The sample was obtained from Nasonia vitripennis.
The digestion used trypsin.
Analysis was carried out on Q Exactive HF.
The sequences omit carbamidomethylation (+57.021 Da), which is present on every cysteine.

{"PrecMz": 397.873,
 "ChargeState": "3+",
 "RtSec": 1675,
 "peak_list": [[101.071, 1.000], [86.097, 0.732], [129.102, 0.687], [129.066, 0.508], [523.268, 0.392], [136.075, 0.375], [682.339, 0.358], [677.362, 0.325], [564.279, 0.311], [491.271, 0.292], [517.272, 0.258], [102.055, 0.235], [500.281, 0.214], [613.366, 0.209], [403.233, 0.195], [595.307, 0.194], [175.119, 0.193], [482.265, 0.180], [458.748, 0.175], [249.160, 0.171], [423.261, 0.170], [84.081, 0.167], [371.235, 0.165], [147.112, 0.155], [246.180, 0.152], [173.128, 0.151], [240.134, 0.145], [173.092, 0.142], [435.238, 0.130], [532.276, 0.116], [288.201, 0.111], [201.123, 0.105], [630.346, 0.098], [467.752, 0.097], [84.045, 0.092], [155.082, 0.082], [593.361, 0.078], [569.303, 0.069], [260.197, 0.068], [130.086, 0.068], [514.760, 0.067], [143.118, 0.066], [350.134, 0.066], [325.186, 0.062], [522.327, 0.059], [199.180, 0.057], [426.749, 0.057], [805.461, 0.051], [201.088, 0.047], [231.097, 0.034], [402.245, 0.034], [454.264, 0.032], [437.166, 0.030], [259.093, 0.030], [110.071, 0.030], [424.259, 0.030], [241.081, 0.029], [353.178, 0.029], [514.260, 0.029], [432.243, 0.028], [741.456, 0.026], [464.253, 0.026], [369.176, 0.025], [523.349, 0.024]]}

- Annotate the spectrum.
  - 175.119: y1
- 288.201: y2
- 435.238: y3
- 564.279: y4
- 677.362: y5
- 805.461: y6
- 403.233: y6++
- 467.752: y7++
- 532.276: y8++
- 129.066: b2
- 500.281: y4-CH4SO
- 613.366: y5-CH4SO
- 741.456: y6-CH4SO
- 371.235: y6-CH4SO++
- 458.748: y7-H2O++
- 523.268: y8-H2O++
- 101.071: a2
- 173.092: internal AE-CO
- 201.088: internal AE
- 231.097: internal EE-CO
- 241.081: internal EE-H2O
- 259.093: internal EE
- 84.045: imm. E-H2O
- 84.081: imm. K-NH3
- 86.097: imm. L/I
- 102.055: imm. E

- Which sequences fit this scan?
  GAEEKLEM[Oxidation]IR
Estimated confidence: secure, 99%
Could also be: -

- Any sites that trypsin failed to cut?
  Number missed: 1, directly after K5.